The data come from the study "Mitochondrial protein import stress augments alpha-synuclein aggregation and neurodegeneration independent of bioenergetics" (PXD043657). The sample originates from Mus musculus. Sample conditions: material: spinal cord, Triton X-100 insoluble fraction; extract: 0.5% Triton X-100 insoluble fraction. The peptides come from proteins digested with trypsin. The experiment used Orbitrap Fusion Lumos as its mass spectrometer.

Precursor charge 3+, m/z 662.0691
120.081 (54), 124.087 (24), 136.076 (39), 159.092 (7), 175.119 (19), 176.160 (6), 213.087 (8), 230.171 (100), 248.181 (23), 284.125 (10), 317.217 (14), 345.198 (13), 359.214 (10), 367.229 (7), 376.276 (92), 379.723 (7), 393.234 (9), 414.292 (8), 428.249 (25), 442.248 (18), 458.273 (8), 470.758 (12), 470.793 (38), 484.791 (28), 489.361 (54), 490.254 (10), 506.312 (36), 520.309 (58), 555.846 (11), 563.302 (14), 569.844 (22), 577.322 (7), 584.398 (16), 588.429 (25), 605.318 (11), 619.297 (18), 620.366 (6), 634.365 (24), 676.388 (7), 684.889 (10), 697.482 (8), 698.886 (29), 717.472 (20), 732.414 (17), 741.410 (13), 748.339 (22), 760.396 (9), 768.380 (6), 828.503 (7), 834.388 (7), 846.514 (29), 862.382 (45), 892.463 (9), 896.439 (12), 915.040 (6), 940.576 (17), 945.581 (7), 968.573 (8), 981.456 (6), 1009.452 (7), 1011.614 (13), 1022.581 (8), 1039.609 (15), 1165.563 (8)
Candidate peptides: {"(+229.16)-DRLSGPLAVEEVLK(+229.16)": 0.99}
Molecular formula: C83[13C]8H156N20[15N]2O26 | Theoretical neutral mass: 1983.1770 Da | Error: +4.3 ppm | Bond coverage: 10 of 13 | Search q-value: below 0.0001 | From protein: [F-actin]-monooxygenase MICAL3 (Mical3, Q8CJ19) | Organism: Mus musculus | Measured neutral mass: 1983.185 Da | Order taken from the database: R2-G5
Ion assignments:
230.171 cleaved tag
345.198 b1
376.276 y1
379.723 b5^2
428.249 b6^2
484.791 b7^2
489.361 y2
520.309 b8^2
569.844 b9^2
588.429 y3
634.365 b10^2
698.886 b11^2
717.472 y4
741.410 b5-NH3
828.503 y5-H2O
846.514 y5
940.576 a7
945.581 y6
968.573 b7
1011.614 a8
1022.581 b8-NH3
1039.609 b8